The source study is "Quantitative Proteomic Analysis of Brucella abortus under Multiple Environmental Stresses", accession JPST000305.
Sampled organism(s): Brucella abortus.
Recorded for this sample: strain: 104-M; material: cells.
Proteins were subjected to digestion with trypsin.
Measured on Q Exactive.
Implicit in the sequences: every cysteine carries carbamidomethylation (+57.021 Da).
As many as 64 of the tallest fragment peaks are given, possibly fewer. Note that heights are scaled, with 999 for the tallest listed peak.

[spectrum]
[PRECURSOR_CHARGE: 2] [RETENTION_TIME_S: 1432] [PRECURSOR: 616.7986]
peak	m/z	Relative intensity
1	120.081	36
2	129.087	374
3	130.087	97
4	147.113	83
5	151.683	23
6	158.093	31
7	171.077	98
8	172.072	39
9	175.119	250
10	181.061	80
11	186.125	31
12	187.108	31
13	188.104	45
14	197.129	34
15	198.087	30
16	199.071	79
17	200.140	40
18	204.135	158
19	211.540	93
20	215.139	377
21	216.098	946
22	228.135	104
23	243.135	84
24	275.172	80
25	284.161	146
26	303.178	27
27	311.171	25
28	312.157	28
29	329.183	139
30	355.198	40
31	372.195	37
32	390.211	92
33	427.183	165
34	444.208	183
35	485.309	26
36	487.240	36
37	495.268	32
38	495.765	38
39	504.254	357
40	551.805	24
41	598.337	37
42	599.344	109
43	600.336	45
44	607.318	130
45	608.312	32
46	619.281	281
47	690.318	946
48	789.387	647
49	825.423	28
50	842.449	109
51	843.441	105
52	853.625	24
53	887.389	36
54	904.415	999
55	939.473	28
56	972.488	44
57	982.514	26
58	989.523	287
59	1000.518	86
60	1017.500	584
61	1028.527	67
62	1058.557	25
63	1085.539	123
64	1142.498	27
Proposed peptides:
1. TNLDVADNSGAR: very high, 99%
Elemental formula: C48H81N17O21; Calculated mass: 1231.5793 Da; Taxon: Brucella abortus
Peak annotations: 158.093 [y(1)-NH3] | 175.119 [y(1)] | 188.104 [a(2)] | 198.087 [b(2)-H2O] | 199.071 [b(2)-NH3] | 200.140 [NL-CO internal] | 216.098 [b(2)] | 228.135 [NL internal] | 303.178 [y(3)] | 311.171 [b(3)-H2O] | 312.157 [b(3)-NH3] | 329.183 [b(3)] | 390.211 [y(4)] | 427.183 [b(4)-NH3] | 444.208 [b(4)] | 504.254 [y(5)] | 619.281 [y(6)] | 690.318 [y(7)] | 789.387 [y(8)] | 887.389 [y(9)-NH3] | 904.415 [y(9)] | 1017.500 [y(10)]